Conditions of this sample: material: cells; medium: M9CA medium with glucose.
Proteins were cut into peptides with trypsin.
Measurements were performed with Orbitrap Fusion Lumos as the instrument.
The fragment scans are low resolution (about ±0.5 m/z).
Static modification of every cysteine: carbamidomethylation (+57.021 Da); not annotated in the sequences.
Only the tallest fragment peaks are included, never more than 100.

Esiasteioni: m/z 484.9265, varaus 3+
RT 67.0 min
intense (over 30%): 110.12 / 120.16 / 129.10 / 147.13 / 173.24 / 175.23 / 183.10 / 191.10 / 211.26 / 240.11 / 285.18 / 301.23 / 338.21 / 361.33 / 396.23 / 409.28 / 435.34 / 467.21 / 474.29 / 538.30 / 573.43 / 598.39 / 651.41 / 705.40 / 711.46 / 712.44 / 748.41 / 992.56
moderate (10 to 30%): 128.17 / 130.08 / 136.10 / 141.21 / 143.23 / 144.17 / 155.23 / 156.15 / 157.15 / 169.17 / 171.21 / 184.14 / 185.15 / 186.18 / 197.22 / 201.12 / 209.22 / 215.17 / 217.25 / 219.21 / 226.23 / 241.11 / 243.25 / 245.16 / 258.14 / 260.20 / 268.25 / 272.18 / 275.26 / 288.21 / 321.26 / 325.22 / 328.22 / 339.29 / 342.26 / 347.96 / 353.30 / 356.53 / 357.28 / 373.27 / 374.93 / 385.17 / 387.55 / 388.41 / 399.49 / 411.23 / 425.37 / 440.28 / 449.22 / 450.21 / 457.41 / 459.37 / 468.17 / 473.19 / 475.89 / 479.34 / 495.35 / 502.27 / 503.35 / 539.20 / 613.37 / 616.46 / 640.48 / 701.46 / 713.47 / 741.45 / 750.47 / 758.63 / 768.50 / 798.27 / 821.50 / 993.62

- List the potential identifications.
  1) AFNKPFPLEAYR 99%

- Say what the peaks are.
  imm F (120.16), imm Y (136.10), y1 (175.23), a2 (191.10), b2-H2O (201.12), b2 (219.21), y2 (338.21), b6++ (353.30), y6++ (374.93), y3 (409.28), y4 (538.30), y4 M+1 (539.20), y5 (651.41), b6 (705.40), y6 (748.41), y8 (992.56), y8 M+1 (993.62)